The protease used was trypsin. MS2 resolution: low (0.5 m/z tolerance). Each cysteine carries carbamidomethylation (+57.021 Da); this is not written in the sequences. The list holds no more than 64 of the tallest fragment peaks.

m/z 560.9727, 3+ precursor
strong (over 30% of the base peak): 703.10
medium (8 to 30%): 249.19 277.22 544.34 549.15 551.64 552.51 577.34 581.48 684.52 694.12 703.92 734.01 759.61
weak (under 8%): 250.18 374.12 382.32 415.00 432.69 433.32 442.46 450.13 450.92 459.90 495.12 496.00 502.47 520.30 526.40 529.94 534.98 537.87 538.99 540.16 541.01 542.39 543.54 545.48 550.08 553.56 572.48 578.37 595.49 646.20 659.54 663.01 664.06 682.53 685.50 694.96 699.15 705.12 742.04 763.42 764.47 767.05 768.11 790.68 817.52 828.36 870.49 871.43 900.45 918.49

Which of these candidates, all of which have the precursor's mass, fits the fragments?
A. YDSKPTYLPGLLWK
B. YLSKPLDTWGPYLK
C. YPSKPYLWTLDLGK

Best fit: B
The matched b and y ions number 4 for A, 16 for B and 6 for C.

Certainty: near certain, 99%
Assigned peaks:
- 703.10: y12(2+)
- 694.12: y12-18(2+)
- 577.34: y5
- 249.19: a2
- 684.52: b6-18
- 581.48: b10(2+)
- 759.61: y13(2+)
- 277.22: b2
- 763.42: y6
- 520.30: y4
- 578.37: y5+i
- 918.49: b8
- 685.50: b6-18+i
- 764.47: y6+i
- 817.52: b7